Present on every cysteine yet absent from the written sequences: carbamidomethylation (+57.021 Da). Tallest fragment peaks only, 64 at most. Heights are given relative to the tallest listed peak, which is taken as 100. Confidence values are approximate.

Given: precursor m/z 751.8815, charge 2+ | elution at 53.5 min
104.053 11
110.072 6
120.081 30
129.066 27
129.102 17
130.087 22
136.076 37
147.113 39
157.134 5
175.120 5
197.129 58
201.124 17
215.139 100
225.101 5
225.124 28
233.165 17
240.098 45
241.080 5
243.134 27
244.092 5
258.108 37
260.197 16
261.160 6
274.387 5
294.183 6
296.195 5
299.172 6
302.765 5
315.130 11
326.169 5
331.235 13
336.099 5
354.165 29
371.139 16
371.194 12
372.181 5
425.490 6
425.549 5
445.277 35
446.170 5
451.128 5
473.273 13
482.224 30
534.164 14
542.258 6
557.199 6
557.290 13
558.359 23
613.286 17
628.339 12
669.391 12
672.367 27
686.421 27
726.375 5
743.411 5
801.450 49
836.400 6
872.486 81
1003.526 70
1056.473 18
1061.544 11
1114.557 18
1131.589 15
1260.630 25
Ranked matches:
#1 EIEQMADQINAIK [99%]
Formula: C63H107N17O23S; Calculated mass: 1501.7446 Da; Precursor error: +2.5 ppm; Intensity explained: 66%; Bonds covered: 11 of 12; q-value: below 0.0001
Ion assignments:
104.053 11 M immonium
110.072 6 n/a
120.081 30 n/a
129.066 27 n/a
129.102 17 y1-H2O
130.087 22 y1-NH3
136.076 37 n/a
147.113 39 y1
157.134 5 n/a
175.120 5 n/a
197.129 58 n/a
201.124 17 n/a
215.139 100 a2
225.101 5 n/a
225.124 28 b2-H2O
233.165 17 n/a
240.098 45 int. EQ-H2O
241.080 5 n/a
243.134 27 b2
244.092 5 int. DQ
258.108 37 int. EQ
260.197 16 y2
261.160 6 n/a
274.387 5 n/a
294.183 6 n/a
296.195 5 n/a
299.172 6 int. INA
302.765 5 n/a
315.130 11 int. ADQ
326.169 5 n/a
331.235 13 y3
336.099 5 n/a
354.165 29 b3-H2O
371.139 16 n/a
371.194 12 int. IEQ
372.181 5 b3
425.490 6 n/a
425.549 5 n/a
445.277 35 y4
446.170 5 int. QMAD
451.128 5 n/a
473.273 13 n/a
482.224 30 b4-H2O
534.164 14 n/a
542.258 6 n/a
557.199 6 n/a
557.290 13 y10-H2O^2+
558.359 23 y5
613.286 17 n/a
628.339 12 n/a
669.391 12 y6-NH3
672.367 27 n/a
686.421 27 y6
726.375 5 n/a
743.411 5 n/a
801.450 49 y7
836.400 6 n/a
872.486 81 y8
1003.526 70 y9
1056.473 18 n/a
1061.544 11 n/a
1114.557 18 y10-NH3
1131.589 15 y10
1260.630 25 y11

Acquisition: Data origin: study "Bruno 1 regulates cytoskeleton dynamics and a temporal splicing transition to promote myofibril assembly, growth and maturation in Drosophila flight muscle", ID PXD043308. The sample was sourced from Drosophila melanogaster. The sample: material: flight muscle. Proteolytic enzyme: trypsin. Peptides were fragmented with HCD and the spectra were recorded on Q Exactive HF.